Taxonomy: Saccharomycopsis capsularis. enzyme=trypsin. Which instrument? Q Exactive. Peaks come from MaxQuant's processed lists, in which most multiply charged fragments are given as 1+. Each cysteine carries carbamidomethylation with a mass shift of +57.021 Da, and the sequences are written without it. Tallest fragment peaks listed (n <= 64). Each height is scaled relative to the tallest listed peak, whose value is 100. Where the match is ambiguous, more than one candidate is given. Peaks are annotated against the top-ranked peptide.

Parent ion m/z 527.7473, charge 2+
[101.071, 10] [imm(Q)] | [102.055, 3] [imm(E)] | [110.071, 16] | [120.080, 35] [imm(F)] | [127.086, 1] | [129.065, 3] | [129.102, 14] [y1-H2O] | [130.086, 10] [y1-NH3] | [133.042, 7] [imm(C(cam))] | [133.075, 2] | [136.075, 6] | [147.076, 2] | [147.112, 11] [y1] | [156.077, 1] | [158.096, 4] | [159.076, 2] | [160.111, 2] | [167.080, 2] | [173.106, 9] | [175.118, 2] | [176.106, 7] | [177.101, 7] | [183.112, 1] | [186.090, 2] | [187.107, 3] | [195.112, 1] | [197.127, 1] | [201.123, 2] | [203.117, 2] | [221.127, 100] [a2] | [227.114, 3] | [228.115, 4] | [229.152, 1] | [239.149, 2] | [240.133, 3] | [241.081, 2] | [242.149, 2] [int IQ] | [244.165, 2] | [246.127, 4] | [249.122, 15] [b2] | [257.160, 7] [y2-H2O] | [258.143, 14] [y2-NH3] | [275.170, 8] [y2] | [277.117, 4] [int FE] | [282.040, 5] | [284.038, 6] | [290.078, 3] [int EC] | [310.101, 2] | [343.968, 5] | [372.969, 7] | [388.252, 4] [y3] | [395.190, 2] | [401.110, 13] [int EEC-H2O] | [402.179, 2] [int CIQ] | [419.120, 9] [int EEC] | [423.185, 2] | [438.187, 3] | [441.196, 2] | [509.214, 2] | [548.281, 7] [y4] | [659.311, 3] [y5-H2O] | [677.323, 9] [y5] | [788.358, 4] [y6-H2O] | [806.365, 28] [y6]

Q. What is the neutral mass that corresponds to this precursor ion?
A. 1053.480 Da; that is (m/z − 1.00728) times 2.

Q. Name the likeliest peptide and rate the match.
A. TFEECIQK - 99%

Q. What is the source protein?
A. Pyrimidine-specific carbamoyl phosphate synthase-aspartate carbamoyl transferase (DASC09_030610, A0AAV5QM84, Saccharomycopsis crataegensis), residues 812 to 819.

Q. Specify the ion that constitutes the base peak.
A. m/z 221.127: a2, the first 2 residues (TF), charge 1+, minus CO.